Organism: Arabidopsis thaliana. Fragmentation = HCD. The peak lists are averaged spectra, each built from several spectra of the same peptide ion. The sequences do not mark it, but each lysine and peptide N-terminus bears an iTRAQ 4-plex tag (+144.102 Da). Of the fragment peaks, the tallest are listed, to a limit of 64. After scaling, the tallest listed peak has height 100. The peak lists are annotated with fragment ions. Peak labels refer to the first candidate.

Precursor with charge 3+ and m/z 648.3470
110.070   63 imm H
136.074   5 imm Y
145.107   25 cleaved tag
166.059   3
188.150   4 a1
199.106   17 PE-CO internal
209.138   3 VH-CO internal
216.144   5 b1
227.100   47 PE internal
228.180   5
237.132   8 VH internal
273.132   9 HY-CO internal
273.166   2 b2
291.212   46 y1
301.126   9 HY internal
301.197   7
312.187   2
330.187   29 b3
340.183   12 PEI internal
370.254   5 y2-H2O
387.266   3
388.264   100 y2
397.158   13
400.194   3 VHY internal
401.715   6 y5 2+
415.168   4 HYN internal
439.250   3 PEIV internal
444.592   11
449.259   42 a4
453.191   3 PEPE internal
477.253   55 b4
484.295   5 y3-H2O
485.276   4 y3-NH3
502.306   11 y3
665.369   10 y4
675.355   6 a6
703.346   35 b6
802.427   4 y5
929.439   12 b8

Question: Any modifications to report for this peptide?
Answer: No reportable modification.

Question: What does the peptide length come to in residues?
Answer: Residues: 15.

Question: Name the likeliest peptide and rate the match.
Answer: AGGFPEPEIVHYNPK [high]

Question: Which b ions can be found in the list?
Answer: b1, b2, b3, b4, b6 and b8.

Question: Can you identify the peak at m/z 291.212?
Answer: m/z 291.212, ion y1, the last residue (K), charge 1+.

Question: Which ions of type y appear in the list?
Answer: y1, y2, y3, y4 and y5.

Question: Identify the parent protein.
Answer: Chloroplast stem-loop binding protein of 41 kDa b, chloroplastic (CSP41B, Q9SA52), residues 291 to 305.